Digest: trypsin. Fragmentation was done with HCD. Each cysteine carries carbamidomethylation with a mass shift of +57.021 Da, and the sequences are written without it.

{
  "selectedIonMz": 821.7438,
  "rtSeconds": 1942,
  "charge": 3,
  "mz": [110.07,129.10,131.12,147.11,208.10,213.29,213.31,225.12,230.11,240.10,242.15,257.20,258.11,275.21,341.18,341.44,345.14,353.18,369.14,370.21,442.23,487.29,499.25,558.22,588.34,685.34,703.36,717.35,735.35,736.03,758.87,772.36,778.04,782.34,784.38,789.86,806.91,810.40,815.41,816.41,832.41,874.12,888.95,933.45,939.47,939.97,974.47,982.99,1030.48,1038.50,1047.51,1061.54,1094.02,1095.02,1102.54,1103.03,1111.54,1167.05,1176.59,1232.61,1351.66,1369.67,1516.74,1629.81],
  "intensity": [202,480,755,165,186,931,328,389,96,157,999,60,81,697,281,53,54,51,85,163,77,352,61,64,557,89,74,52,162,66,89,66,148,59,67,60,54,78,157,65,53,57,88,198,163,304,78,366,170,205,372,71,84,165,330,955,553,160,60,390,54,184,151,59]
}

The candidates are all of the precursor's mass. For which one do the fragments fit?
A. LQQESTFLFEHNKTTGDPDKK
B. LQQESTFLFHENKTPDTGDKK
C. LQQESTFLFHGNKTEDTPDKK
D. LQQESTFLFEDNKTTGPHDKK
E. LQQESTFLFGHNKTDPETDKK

Result: C, LQQESTFLFHGNKTEDTPDKK. Matches among the b and y ions: 18 for A, 18 for B, 24 for C, 19 for D and 21 for E.

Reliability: confident
Fragment matches: [(147.11, "y_1+ +K"), (275.21, "y_2+ +K"), (487.29, "y_4+ +PD"), (588.34, "y_5+ +T"), (703.36, "y_6+ +D"), (832.41, "y_7+ +E"), (933.45, "y_8+ +T"), (1061.54, "y_9+ +K"), (1232.61, "y_11+ +GN"), (1369.67, "y_12+ +H"), (685.34, "y_12++"), (1516.74, "y_13+ +F"), (758.87, "y_13++"), (1629.81, "y_14+ +L"), (815.41, "y_14++"), (888.95, "y_15++ +F"), (939.47, "y_16++ +T"), (982.99, "y_17++ +S"), (1047.51, "y_18++ +E"), (1111.54, "y_19++ +Q"), (242.15, "b_2+ +LQ"), (370.21, "b_3+ +Q"), (499.25, "b_4+ +E"), (816.41, "b_14++"), (129.10, "y_1-H2O+"), (257.20, "y_2-H2O+"), (1351.66, "y_12-H2O+"), (806.91, "y_14-NH3++"), (974.47, "y_17-NH3++"), (1038.50, "y_18-H2O++"), (1102.54, "y_19-H2O++"), (1103.03, "y_19-NH3++"), (1167.05, "y_20-NH3++"), (225.12, "b_2-NH3+"), (353.18, "b_3-NH3+"), (230.11, "QE-CO internal"), (240.10, "QE-H2O internal"), (258.11, "QE internal"), (341.18, "PDK internal"), (345.14, "QES internal"), (442.23, "TPDK internal"), (110.07, "H immonium"), (939.97, "y_16++ isotope")]